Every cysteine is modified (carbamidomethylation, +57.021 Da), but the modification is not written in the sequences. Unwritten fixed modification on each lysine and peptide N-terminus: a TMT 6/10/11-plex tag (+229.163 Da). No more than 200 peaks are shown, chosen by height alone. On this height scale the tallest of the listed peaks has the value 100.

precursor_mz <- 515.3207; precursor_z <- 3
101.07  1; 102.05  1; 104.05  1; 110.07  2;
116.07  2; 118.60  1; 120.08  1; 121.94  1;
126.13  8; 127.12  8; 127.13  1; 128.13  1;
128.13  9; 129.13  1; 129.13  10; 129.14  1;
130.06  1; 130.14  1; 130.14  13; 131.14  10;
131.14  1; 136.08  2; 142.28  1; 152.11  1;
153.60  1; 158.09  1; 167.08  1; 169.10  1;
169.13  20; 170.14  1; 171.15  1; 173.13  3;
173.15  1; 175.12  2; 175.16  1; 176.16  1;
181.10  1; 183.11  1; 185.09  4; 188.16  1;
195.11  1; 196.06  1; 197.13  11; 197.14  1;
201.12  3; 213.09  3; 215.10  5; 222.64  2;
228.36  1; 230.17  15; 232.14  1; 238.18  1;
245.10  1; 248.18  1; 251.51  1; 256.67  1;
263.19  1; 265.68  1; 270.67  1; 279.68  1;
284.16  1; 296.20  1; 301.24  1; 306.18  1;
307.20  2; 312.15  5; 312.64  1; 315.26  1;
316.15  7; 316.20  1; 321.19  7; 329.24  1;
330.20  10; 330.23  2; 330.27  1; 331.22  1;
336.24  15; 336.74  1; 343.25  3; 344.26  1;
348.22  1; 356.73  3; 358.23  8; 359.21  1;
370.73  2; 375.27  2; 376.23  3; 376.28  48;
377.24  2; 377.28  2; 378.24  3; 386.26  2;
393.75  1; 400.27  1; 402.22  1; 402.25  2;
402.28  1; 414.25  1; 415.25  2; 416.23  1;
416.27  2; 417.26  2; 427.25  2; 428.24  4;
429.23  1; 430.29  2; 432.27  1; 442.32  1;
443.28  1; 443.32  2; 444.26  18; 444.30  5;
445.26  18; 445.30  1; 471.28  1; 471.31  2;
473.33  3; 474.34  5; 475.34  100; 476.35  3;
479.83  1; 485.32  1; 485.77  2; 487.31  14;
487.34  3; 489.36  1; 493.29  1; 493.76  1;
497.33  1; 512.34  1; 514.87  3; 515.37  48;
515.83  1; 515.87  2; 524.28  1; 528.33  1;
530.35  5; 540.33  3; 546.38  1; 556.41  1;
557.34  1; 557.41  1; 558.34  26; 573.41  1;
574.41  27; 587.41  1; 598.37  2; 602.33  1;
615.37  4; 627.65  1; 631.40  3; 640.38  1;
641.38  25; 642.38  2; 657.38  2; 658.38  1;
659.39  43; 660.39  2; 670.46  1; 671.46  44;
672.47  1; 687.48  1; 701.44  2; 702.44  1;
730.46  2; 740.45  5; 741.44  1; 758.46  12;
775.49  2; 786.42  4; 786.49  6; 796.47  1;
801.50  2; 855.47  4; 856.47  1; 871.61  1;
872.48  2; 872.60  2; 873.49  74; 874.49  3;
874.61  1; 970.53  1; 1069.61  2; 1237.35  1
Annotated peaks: y1 +K (376.28), y2 +V (475.34), y2^2+ (238.18), y3 +V (574.41), y4 +P (671.46), y4^2+ (336.24), y5 +D (786.49), y5^2+ (393.75), y6^2+ +V (443.28), b1 +Q (358.23), b2 +S (445.26), b3 +L (558.34), b4 +T (659.39), b5 +V (758.46), b6 +D (873.49), b7 +P (970.53), b8 +V (1069.61), b2-H2O (427.25), b3-H2O (540.33), b4-H2O (641.38), b5-H2O (740.45), b6-H2O (855.47), a1 (330.23), a2 (417.26), a3 (530.35), a4 (631.40), a5 (730.46), int(PV-CO) (169.13), int(SL-CO) (173.13), int(SL-H2O) (183.11), int(DP-CO) (185.09), int(PV) (197.13), int(SL) (201.12), int(DP) (213.09), int(VD) (215.10), int(PVV) (296.20), int(VDP) (312.15), int(TVD) (316.15), int(LTVD) (429.23), imm. Q (101.07), cleaved tag (230.17), tag reporter (126.13), tag reporter (127.12), tag reporter (127.13), tag reporter (128.13), tag reporter (128.13), tag reporter (129.13), tag reporter (129.13), tag reporter (129.14), tag reporter (130.14), tag reporter (130.14), tag reporter (131.14), tag reporter (131.14), int(PV-CO) 13C (170.14), y4^2+ 13C (336.74), y1 13C (377.28), y2 13C (476.35), b4-H2O 13C (642.38), b4 13C (660.39), y4 13C (672.47), b6 13C (874.49)
Ranked matches:
- QSLTVDPVVK | firm
Modified residues: only the fixed ones | Precursor mass error: +1.0 ppm | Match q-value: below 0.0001 | Protein: Heat shock 70 kDa protein 4 (HSPA4, A0ABI7ZTF3) | Organism: Felis catus | Precursor neutral mass: 1542.940 Da | Order not fixed by the main ion series: none

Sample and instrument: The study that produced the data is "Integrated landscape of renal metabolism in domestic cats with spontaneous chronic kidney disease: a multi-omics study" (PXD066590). This one is from Felis catus. Sample details: material: kidney cortex. The proteins underwent trypsin digestion. Measurements were performed with Orbitrap Fusion Lumos as the instrument.